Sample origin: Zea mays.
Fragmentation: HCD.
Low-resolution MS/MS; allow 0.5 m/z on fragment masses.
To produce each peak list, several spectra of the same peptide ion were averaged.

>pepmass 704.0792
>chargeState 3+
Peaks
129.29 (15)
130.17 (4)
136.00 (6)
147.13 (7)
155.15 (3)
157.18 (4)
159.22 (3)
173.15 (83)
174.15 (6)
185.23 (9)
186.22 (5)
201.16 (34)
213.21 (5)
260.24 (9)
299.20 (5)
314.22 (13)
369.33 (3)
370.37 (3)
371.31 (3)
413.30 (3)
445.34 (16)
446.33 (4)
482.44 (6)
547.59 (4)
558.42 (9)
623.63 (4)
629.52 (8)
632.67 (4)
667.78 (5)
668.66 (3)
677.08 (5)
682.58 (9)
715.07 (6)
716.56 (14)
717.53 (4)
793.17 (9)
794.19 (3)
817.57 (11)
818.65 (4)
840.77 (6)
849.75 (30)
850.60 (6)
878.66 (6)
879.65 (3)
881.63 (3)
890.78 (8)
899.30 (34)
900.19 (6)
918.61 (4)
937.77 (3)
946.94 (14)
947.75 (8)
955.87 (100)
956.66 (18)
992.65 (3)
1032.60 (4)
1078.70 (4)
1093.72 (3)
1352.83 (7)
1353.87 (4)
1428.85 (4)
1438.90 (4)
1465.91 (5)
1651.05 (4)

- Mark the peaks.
  y1 +K (147.13); y2 +I (260.24); y4 +GQ (445.34); y5 +I (558.42); y6 +A (629.52); y7 +S (716.56); y8 +T (817.57); y9 +T (918.61); y10 +N (1032.60); y14 (1428.85); y14++ (715.07); y15++ +R (793.17); y16++ +L (849.75); y17++ +V (899.30); y18++ +L (955.87); b2 +TV (201.16); b3 +L (314.22); b4 +V (413.30); b6 +LR (682.58); b10 (1078.70); y1-H2O (129.29); y3-H2O (370.37); y3-NH3 (371.31); y17-NH3++ (890.78); a2 (173.15); y18-H2O++ or y18-NH3++ (946.94); y4 13C (446.33); y7 13C (717.53)

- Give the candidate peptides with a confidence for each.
  TVLVLRPGLENTTSAIGQIK
Chance of being right: 99%

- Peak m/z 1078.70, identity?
  For m/z 1078.70, the assignment is b10: the first 10 residues (TVLVLRPGLE), charge 1+.